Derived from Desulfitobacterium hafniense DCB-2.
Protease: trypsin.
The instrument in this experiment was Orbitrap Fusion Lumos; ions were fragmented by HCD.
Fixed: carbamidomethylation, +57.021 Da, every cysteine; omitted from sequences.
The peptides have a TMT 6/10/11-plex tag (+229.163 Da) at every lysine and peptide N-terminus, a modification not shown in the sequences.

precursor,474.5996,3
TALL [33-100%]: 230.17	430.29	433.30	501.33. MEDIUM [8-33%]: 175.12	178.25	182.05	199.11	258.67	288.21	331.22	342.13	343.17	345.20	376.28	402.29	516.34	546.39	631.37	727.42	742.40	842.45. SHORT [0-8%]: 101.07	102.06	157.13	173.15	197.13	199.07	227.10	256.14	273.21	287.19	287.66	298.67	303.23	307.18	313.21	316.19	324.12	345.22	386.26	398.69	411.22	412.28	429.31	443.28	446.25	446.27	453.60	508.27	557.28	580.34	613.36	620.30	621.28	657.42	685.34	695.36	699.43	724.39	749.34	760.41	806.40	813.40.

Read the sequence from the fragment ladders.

Taking the precursor at m/z 474.5996 with its charge of 3+, we get a neutral mass of 1420.777 Da.

Beginning at water plus a proton (19.018), read the y ions from the C-terminus:
y1 376.28: +357.26 = K(+229.16)
y2 433.30: +57.02 = G
y3 580.34: +147.04 = M(+15.99)
y4 695.36: +115.02 = D
Difference between MH+ and the last y ion: 726.42 = an open gap

In the b series, reading runs from the N-terminus and begins at a proton (1.007):
b1 331.22: +330.21 = T with the terminal +229.16
b2 430.29: +99.07 = V
b3 501.33: +71.04 = A
b5 727.42: +226.09 = maybe E + P; order not shown
b6 842.45: +115.03 = D
Final b -> MH+ less water: 561.32 = an open gap

These steps get as far as TVA<gap 226.09>DM(ox)GK, leaving the gaps open.

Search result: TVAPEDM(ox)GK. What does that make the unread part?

226.09 Da is PE, whose residues add up to 226.095.
Calculated mass 1420.764 Da; observed 1420.777 Da.

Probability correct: 99%
Identified fragments: {"immonium E": 102.06, "PE-CO internal": 199.11, "PE internal": 227.10, "tag ion": 230.17, "a1+": 303.23, "PED-H2O internal": 324.12, "b1+": 331.22, "PED internal": 342.13, "y1+": 376.28, "a2+": 402.29, "b2-H2O+": 412.28, "b2+": 430.29, "y2+": 433.30, "b3+": 501.33, "y3-CH4SO+": 516.34, "y3+": 580.34, "y4-CH4SO+": 631.37, "y4+": 695.36, "a5+": 699.43, "b5+": 727.42, "y5-CH4SO+": 760.41, "y5-H2O+": 806.40, "b6+": 842.45}